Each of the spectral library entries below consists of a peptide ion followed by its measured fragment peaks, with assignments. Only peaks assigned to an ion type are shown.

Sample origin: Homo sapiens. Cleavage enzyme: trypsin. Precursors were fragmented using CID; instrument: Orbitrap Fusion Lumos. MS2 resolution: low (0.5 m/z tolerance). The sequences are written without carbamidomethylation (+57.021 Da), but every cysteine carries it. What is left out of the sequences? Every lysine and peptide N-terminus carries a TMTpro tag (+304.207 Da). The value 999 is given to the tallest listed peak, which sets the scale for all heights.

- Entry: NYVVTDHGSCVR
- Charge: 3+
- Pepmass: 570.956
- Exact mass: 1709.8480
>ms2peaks
358.41 / 999 y6^2,
466.50 / 462 y8^2,
515.96 / 335 y9^2,
521.36 / 226 y4,
578.29 / 789 y5,
579.16 / 268 y5 13C,
582.32 / 544 b2,
595.84 / 179 b8^2,
681.39 / 645 b3,
682.41 / 198 b3 13C,
715.31 / 468 y6,
716.33 / 197 y6 13C,
719.59 / 125 b10^2,
780.40 / 494 b4,
781.23 / 164 b4 13C,
830.41 / 242 y7,
931.44 / 427 y8,
932.42 / 176 y8 13C,
996.52 / 491 b6,
997.66 / 174 b6 13C,
1030.55 / 168 y9
How sure: almost certain, 99%